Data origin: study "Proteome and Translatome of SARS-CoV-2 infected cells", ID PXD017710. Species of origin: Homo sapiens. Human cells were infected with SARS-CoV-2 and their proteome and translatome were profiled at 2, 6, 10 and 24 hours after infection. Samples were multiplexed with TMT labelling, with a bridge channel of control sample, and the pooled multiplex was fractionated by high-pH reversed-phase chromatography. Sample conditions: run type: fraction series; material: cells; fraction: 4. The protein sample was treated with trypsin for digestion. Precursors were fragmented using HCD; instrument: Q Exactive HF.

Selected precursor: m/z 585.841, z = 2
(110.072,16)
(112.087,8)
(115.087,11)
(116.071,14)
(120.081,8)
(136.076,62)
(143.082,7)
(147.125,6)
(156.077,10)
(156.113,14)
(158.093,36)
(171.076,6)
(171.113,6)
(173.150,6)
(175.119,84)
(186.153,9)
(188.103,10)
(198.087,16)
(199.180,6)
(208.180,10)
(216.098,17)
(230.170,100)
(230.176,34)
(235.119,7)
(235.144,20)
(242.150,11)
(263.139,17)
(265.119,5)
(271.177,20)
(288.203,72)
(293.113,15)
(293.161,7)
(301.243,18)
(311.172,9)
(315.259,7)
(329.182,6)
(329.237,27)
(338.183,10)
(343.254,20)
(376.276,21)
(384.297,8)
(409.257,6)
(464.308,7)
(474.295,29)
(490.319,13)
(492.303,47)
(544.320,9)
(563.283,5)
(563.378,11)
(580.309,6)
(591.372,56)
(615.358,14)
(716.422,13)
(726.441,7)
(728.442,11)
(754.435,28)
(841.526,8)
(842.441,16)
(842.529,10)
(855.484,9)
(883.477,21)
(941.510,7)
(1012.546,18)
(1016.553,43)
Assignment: [+229.1629]-VYVYELR (confidence 0.99)
Mods: a TMT 6/10/11-plex tag on the N-terminus
Chemical formula: C53[13C]4H88N11[15N]O14
Monoisotopic mass: 1169.6647 Da
Cleavages seen: 6 of 6
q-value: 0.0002
From protein: Integrin alpha-11 (ITGA11, Q9UKX5)
Position in protein: 515-521
Species: Homo sapiens
Neutral mass: 1169.667 Da
Order not fixed by the main ion series: none
Peak annotations:
ion	m/z
y1	175.119
y2	288.203
y4	580.309
y6	842.441
b1	329.237
b2	492.303
b3	591.372
b4	754.435
b5	883.477
y1-NH3	158.093
y2-NH3	271.177
y4-NH3	563.283
b2-H2O	474.295
a1	301.243
a2	464.308
a3	563.378
a4	726.441
a5	855.484
internal-YV-CO	235.144
internal-YV	263.139
internal-YE-CO	265.119
internal-YE	293.113
R-NH3 immonium	112.087
Y immonium	136.076
tag ion	230.170